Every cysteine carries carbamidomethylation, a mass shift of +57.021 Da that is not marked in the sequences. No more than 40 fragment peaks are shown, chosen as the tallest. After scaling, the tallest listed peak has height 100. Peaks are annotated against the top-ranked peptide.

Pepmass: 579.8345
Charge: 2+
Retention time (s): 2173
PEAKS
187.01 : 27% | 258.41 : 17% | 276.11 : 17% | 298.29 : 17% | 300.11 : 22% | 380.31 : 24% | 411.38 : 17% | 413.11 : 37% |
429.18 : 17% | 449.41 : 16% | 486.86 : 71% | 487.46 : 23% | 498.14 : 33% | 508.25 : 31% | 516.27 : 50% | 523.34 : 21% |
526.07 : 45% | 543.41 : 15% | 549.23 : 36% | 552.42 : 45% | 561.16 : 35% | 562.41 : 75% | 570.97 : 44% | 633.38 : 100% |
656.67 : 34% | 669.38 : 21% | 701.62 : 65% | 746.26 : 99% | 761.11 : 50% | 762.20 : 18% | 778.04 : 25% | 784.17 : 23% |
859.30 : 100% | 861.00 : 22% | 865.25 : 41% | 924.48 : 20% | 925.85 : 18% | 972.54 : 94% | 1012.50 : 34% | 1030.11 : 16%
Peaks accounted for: 276.11 [y(2)], 633.38 [y(5)], 746.26 [y(6)], 859.30 [y(7)], 972.54 [y(8)], 486.86 [y(8)^2], 187.01 [b(2)], 300.11 [b(3)], 413.11 [b(4)], 526.07 [b(5)], 1012.50 [b(9)], 508.25 [b(5)-18], 570.97 [precursor-18^2]
Ranking:
1. SVILLDEIEK - 0.99
Error: +0.1 ppm | Matched intensity: 48% | Bonds covered: 6 of 9 | Protein: Chaperone protein ClpB (clpB, A0ABY6HJ26) | Taxon: Acetobacterium wieringae | Specificity: one end was not made by the enzyme | Order not shown by the fragments: S1-V2, D6-I8

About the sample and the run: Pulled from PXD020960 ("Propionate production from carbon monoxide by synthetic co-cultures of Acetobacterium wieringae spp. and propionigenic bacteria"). The study's record names Acetobacterium wieringae and Anaerotignum neopropionicum DSM 3847. Recorded for this sample: strain: Acetobacterium wieringae strain JM + Anaerotignum neopropionicum DSM 3847; material: cell pellet; treatment: carbon monoxide with 20 mM acetate; medium: basal medium with 1 mM formate, 0.1 g/L yeast extract, 20 mM acetate, CO/N2/CO2 (50:30:20) headspace; time: day 4; extract: SDS lysate, in-gel trypsin digest; fraction: gel slice 1. Protease: trypsin. Mass spectrometer LTQ Orbitrap, fragmentation CID. MS2 resolution: low (0.5 m/z tolerance).